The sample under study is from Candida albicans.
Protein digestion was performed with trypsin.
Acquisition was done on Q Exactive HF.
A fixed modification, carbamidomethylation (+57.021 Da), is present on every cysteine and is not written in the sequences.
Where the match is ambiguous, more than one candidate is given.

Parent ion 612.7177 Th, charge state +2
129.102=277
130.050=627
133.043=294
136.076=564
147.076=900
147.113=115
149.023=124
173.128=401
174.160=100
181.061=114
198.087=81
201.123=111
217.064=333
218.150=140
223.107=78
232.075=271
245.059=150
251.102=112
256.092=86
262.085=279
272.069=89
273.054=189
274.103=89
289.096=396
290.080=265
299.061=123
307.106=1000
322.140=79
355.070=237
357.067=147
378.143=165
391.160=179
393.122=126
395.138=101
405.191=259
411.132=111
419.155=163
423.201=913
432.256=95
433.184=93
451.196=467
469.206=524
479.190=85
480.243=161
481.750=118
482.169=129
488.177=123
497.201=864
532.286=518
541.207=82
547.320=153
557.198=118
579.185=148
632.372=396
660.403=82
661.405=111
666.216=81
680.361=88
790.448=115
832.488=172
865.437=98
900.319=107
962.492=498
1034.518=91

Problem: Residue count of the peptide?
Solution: Its length is 10 residues.

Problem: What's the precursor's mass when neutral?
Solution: 1223.421 Da, where the mass equals 2 times (m/z − 1.00728).

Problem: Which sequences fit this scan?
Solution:
1. EGSYCSYACQ - 99%

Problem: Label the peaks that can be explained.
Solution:
- 307.106: y2
- 147.076: y1
- 130.050: y1-NH3
- 136.076: Imm-Y
- 289.096: y2-H2O
- 133.043: Imm-C(cam)
- 290.080: y2-NH3
- 378.143: y3
- 419.155: b4-H2O
- 579.185: b5-H2O
- 482.169: int. CSYA
- 393.122: int. SYC-H2O
- 411.132: int. SYC
- 900.319: b8-H2O
- 395.138: int. YAC
- 274.103: b3
- 256.092: b3-H2O
- 541.207: y4
- 666.216: b6-H2O
- 322.140: int. SYA

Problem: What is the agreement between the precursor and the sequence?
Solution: Compared with the calculated m/z (612.7184), the error amounts to -1.2 ppm.

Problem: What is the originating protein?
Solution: Secreted beta-glucosidase SUN41 (SUN41, Q59NP5), residues 204 to 213.